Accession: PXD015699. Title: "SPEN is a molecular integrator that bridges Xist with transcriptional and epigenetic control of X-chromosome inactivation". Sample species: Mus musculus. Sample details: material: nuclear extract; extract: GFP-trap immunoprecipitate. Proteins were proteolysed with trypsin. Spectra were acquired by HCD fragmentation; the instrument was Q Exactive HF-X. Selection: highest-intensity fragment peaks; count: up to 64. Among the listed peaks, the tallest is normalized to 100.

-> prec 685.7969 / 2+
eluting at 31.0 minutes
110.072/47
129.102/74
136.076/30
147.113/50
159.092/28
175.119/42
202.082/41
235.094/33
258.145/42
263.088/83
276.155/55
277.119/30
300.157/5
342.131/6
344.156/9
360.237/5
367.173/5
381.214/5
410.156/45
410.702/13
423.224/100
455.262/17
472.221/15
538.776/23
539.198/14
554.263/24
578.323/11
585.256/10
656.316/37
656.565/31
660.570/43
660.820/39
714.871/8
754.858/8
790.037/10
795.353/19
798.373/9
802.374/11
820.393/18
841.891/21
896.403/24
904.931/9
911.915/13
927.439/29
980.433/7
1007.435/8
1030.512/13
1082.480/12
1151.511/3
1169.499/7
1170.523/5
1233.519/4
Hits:
  NSSWTWHQTHS, probability 99%
Modified residues: none | Molecular formula: C60H79N19O19 | Calculated monoisotopic mass: 1369.5800 Da | Mass error: -0.5 ppm | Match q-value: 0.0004
Identified fragments: 110.072 imm. H, 159.092 imm. W, 202.082 b2, 344.156 y3, 472.221 y4, 585.256 y9²⁺, 795.353 y6, 896.403 y7, 1082.480 y8, 1151.511 y9-H2O